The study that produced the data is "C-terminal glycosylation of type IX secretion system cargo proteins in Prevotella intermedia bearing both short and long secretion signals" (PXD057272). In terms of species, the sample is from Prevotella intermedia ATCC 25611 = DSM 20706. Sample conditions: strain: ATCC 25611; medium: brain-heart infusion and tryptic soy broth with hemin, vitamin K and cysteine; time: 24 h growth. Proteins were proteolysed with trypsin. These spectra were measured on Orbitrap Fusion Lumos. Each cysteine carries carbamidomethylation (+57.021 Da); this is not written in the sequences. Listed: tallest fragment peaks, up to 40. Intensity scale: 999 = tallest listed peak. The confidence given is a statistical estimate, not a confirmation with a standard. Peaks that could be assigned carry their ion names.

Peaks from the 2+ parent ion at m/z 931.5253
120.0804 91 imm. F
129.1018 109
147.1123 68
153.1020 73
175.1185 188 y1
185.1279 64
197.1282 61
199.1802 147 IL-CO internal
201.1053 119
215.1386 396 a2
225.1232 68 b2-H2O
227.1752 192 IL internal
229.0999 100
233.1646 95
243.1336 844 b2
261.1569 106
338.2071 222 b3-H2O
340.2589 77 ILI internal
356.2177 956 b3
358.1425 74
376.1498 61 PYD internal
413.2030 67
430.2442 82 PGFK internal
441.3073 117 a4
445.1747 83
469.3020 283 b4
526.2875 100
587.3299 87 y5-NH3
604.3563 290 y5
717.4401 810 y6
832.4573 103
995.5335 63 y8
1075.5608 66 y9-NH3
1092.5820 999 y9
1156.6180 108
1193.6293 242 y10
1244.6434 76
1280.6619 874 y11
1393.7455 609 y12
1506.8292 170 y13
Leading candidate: EILIISTPYDLPGFKR
Estimated confidence: 99%
Mods: none; Molecular formula: C88H140N20O24; Backbone bonds with an ion: 10 of 15; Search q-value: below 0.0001; Precursor neutral mass: 1861.036 Da; Stretches of unproven order: E1-I2, Y9-D10, P12-K15